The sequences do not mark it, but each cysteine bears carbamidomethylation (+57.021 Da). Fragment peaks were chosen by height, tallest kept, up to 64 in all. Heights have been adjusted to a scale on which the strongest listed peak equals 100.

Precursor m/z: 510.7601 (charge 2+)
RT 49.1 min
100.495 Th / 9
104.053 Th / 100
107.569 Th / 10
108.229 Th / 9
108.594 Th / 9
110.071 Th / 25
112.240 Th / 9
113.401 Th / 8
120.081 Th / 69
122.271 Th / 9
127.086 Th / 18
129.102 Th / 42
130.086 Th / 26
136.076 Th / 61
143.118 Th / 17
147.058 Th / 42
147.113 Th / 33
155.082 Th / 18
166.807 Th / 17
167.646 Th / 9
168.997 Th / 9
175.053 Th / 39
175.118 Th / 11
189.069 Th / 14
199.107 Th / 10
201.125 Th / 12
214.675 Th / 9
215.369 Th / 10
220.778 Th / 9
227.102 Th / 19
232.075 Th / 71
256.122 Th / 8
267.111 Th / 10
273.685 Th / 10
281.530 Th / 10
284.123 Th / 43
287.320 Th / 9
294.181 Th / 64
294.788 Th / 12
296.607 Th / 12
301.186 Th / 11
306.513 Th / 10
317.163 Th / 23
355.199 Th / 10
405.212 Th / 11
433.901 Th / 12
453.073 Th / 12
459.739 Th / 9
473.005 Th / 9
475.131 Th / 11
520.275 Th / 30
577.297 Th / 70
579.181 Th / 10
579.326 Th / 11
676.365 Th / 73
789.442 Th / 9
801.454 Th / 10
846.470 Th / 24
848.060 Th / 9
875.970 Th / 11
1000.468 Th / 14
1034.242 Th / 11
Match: [Carbamyl]-MGIVGPEFK
Match confidence: 0.99
Modified residues: carbamylation on the N-terminus; Elemental formula: C46H73N11O13S; Monoisotopic mass: 1019.5110 Da; Protein's organism: Homo sapiens; Precursor neutral mass: 1019.506 Da; Stretches of unproven order: P6-E7
Identified fragments:
* 147.11 = y1
* 294.18 = y2
* 520.28 = y4
* 577.30 = y5
* 676.37 = y6
* 789.44 = y7
* 846.47 = y8
* 175.05 = b1
* 232.08 = b2
* 129.10 = y1-H2O
* 130.09 = y1-NH3
* 405.21 = y3-H2O
* 147.06 = a1
* 317.16 = a3
* 127.09 = internal GP-CO
* 155.08 = internal GP
* 199.11 = internal PE-CO
* 227.10 = internal PE
* 284.12 = internal GPE
* 104.05 = Imm-M
* 120.08 = Imm-F

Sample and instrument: Source species: Homo sapiens. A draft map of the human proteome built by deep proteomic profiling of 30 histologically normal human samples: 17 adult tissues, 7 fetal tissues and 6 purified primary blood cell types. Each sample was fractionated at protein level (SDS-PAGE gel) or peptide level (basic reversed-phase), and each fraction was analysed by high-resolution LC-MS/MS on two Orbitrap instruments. Conditions of this sample: clinical group: histologically normal; time: adult; material: monocytes; extract: basic reversed-phase peptide fractionation; method: basic reversed-phase fractionation, LTQ Orbitrap Velos; fraction: 11. Peptides were produced with trypsin as the protease. Which fragmentation method? HCD.